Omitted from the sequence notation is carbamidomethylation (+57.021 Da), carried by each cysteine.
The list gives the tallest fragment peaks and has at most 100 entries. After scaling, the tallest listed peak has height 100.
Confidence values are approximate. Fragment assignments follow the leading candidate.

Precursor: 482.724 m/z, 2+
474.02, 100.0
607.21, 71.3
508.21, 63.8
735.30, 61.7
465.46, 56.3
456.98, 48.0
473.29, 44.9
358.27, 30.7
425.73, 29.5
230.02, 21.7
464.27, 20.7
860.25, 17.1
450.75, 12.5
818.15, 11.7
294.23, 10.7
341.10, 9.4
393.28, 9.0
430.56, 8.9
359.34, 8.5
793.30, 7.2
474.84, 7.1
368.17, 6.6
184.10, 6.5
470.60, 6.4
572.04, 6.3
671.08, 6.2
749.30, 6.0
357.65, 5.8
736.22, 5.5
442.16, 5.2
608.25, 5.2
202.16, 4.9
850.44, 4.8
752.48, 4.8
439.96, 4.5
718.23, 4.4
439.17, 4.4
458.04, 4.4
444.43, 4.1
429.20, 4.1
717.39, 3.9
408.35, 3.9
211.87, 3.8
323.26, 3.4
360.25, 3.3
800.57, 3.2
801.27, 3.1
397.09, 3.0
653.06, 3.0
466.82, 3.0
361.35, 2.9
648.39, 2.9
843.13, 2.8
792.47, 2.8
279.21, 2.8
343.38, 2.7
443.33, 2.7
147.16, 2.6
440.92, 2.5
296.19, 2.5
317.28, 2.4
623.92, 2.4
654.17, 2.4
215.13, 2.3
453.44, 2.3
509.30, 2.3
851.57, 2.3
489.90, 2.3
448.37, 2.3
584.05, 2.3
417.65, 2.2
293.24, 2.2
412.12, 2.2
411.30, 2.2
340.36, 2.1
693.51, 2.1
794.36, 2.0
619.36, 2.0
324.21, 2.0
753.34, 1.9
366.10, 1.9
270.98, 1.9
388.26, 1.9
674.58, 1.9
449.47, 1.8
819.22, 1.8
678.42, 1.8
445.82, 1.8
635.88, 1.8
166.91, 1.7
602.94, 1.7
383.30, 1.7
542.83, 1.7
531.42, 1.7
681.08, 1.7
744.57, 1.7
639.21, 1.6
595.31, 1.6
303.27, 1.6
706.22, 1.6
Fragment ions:
- 147.16: y1
- 294.23: y2
- 393.28: y3
- 508.21: y4
- 607.21: y5
- 735.30: y6
- 850.44: y7
- 425.73: y7++
- 230.02: b2
- 358.27: b3
- 456.98: b4
- 572.04: b5
- 818.15: b7
- 717.39: y6-H2O
- 341.10: b3-NH3
- 439.17: b4-H2O
- 801.27: b7-NH3
- 474.02: precursor-H2O++
- 359.34: b3 isotope
- 458.04: b4 isotope
- 509.30: y4 isotope
- 608.25: y5 isotope
- 736.22: y6 isotope
- 819.22: b7 isotope
- 851.57: y7 isotope
Best candidate: NDQVDVM(ox)K, confident
Modified residues: oxidation on M7; Formula: C38H65N11O16S; Matched intensity: 59%; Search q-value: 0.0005; Protein match: Os05g0100800 protein (Os05g0100800, Q9FW37); Location: 69-76; Protein's organism: Oryza sativa; Order not fixed by the main ion series: none

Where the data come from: Species sampled: Oryza sativa. Sample details: material: undifferentiated cultured cells; extract: tryptic digest; fraction: SCX fraction 1. The digesting enzyme was trypsin. Acquired on LTQ Orbitrap. MS2 resolution: low (0.5 m/z tolerance).